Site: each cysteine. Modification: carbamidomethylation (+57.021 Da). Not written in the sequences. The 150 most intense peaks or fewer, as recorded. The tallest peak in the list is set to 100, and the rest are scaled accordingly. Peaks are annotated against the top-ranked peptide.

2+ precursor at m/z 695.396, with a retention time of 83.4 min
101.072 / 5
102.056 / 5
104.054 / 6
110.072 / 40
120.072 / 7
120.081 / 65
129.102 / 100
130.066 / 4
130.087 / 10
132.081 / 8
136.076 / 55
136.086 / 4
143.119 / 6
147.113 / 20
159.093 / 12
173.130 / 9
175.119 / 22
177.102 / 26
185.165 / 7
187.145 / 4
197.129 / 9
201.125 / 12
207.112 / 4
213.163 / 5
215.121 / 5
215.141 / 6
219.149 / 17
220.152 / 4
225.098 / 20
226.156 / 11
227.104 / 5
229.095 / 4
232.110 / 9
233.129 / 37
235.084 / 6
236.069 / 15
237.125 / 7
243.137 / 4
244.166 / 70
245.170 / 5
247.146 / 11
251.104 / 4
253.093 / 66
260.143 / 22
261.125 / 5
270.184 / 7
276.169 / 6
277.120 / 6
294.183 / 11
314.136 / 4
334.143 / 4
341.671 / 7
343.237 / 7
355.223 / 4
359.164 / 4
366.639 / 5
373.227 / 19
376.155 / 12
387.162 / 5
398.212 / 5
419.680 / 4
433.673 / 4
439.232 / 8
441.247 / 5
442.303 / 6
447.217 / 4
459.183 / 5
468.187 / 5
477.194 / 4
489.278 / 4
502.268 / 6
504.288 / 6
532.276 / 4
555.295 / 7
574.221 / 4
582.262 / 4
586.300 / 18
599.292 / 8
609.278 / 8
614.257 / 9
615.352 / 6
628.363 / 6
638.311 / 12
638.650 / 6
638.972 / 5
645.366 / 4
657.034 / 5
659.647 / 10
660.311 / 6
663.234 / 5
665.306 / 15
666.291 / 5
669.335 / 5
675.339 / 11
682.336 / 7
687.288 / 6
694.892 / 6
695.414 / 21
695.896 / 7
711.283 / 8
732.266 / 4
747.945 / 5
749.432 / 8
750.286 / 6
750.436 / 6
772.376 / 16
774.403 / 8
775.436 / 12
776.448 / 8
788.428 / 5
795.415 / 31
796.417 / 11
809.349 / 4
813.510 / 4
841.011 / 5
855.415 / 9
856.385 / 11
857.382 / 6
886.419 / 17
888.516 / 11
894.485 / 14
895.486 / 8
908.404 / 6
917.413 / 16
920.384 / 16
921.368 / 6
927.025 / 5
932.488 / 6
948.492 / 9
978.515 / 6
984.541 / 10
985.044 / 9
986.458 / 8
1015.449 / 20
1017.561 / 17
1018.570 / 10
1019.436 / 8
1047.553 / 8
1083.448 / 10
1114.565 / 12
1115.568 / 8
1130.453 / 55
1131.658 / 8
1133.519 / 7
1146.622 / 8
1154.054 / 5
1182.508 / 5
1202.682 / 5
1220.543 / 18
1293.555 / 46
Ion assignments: [(147.11, "y1"), (244.17, "y2"), (343.24, "y3"), (442.30, "y4"), (628.36, "y6"), (775.44, "y7"), (888.52, "y8"), (1017.56, "y9"), (260.14, "b2"), (373.23, "b3"), (502.27, "b4"), (615.35, "b5"), (948.49, "b8"), (1047.55, "b9"), (1146.62, "b10"), (129.10, "y1-H2O"), (130.09, "y1-NH3"), (226.16, "y2-H2O"), (102.06, "imm(E)"), (104.05, "imm(M)"), (120.08, "imm(F)"), (245.17, "y2 iso1"), (1018.57, "y9 iso1")]
Proposed sequence: MKIELFADVVPK
How sure: 0.99
PTMs: none
Monoisotopic mass: 1388.7738 Da
Explained intensity: 26%
Cleavages seen: 9 of 11
From protein: Peptidyl-prolyl cis-trans isomerase H (PPIH, O43447)
Measured neutral mass: 1388.777 Da
Order taken from the database: M1-K2, A7-D8

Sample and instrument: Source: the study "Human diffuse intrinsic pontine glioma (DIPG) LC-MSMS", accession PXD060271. Species of origin: Homo sapiens. The sample: material: cells; extract: anti-Flag immunoprecipitation. Proteolysis was carried out with trypsin. Instrument = Q Exactive HF; fragmentation = HCD.